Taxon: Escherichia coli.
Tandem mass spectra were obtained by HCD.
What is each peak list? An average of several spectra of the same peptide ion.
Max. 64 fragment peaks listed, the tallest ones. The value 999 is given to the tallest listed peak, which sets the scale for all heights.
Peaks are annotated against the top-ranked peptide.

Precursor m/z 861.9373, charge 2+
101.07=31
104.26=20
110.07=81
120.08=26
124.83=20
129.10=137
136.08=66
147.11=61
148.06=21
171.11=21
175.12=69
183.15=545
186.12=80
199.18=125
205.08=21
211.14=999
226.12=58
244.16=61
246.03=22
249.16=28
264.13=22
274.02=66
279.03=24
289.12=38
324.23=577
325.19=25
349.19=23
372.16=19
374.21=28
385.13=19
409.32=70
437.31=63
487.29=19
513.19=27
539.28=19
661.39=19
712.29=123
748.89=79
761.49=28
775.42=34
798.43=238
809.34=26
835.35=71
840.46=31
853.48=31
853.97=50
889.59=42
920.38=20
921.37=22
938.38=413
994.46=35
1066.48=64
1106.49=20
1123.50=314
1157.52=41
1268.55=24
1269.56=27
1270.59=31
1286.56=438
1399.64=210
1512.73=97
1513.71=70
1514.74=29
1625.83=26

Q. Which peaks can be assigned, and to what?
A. y4 at 385.13, y5 at 513.19, y7 at 712.29, y9 at 938.38, y10 at 1066.48, y11 at 1123.50, y12 at 1286.56, y13 at 1399.64, y14 at 1512.73, b2 at 211.14, b3 at 324.23, b4 at 437.31, y12-H2O at 1268.55, a2 at 183.15, a4 at 409.32, internal GK at 186.12, internal YGK at 349.19, Q immonium at 101.07, Y immonium at 136.08, y12-H2O isotope at 1269.56, y14 isotope at 1513.71, y14 2nd isotope at 1514.74

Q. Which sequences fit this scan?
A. PLLIYGKPEAQQASGE with a sodium ion in place of a proton (+21.982 Da); the site is not settled - secure, 99%

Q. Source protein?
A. ATP-dependent Clp protease ATP-binding subunit ClpX (clpX, P0A6H1), residues 409 to 424.

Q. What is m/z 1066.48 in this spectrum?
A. Peak m/z 1066.48 -> y10: the last 10 residues (KPEAQQASGE), charge 1+.

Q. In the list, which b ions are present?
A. b2, b3 and b4.